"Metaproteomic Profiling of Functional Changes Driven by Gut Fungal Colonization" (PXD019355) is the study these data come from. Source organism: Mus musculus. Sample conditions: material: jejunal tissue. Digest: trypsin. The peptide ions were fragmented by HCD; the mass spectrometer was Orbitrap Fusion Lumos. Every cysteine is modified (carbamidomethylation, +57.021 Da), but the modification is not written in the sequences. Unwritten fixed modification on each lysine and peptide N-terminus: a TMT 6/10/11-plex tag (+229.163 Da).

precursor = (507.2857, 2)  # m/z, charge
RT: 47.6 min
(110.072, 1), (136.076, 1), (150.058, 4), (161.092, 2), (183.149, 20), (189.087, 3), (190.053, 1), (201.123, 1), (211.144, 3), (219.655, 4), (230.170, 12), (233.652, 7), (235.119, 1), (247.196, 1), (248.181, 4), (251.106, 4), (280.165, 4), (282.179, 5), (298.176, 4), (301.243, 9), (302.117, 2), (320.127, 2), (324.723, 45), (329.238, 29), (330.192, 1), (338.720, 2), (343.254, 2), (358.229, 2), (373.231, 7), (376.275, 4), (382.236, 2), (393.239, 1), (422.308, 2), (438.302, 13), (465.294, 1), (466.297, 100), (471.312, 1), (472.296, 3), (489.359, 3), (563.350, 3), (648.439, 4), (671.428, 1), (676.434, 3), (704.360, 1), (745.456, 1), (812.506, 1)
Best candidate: VHPISTM, probability 0.99
Precursor error: -1.0 ppm; Bonds covered: 6 of 6; Organism: Mus musculus; Precursor neutral mass: 1012.557 Da; Stretches of unproven order: none
Peak identities:
466.297: b2
329.238: b1
183.149: internal PI-CO
438.302: a2
230.170: cleaved tag
301.243: a1
373.231: b5-H2O++
298.176: internal PIS
648.439: a4
251.106: y2
280.165: internal PIS-H2O
150.058: y1
211.144: internal PI
189.087: internal ST
563.350: b3
676.434: b4
338.720: b4++
382.236: b5++
161.092: internal ST-CO
320.127: y3-H2O
201.123: internal IS
235.119: internal HP
110.072: immonium H
745.456: b5-H2O